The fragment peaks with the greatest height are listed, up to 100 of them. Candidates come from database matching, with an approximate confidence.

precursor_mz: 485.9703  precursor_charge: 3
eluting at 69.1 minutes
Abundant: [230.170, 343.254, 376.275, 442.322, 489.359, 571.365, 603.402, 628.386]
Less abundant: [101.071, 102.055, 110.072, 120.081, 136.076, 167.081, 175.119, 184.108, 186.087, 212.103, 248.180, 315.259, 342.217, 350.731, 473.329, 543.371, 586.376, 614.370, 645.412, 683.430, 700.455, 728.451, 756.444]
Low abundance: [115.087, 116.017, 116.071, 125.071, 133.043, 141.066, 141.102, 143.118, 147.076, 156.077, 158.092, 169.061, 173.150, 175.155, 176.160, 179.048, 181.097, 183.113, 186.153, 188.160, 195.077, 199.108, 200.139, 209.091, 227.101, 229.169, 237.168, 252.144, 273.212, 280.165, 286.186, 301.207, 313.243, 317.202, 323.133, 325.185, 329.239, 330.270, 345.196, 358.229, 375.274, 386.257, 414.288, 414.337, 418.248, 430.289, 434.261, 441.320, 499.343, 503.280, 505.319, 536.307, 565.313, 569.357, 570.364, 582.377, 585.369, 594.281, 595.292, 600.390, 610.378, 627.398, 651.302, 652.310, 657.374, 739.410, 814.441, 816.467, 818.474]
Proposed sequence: [TMT6plex]-IVEGQPNLK[TMT6plex], probability 99%
Molecular formula: C60[13C]8H116N14[15N]2O18 | Calculated monoisotopic mass: 1454.8863 Da | Precursor mass error: +1.9 ppm | Share of listed intensity explained: 66% | Bonds covered: 8 of 8 | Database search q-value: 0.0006 | Source protein: Polymeric immunoglobulin receptor (PIGR, A0A9L0T780) | Protein's organism: Equus caballus | Observed mass: 1454.889 Da | Residues whose order the peaks leave open: none
Identified fragments: [(101.071, "immonium Q"), (102.055, "immonium E"), (158.092, "int. GQ-CO"), (184.108, "int. PN-CO"), (186.087, "int. GQ"), (212.103, "int. PN"), (230.170, "cleaved tag"), (315.259, "a1"), (325.185, "int. PNL"), (342.217, "y4-NH3(2+)"), (343.254, "b1"), (350.731, "y4(2+)"), (376.275, "y1"), (442.322, "b2"), (489.359, "y2"), (543.371, "a3"), (571.365, "b3"), (586.376, "y3-NH3"), (600.390, "a4"), (603.402, "y3"), (610.378, "b4-H2O"), (628.386, "b4"), (683.430, "y4-NH3"), (700.455, "y4"), (728.451, "p(2+)"), (756.444, "b5")]

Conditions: The analysed material came from Equus caballus. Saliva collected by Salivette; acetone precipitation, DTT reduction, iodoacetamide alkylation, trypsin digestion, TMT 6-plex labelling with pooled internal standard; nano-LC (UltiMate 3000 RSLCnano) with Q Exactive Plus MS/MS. Sample conditions: material: saliva; mixed conditions: acute abdominal disease and healthy horses with pooled internal standard. The protein sample was treated with trypsin for digestion. The mass spectrometer used for acquisition was Q Exactive Plus.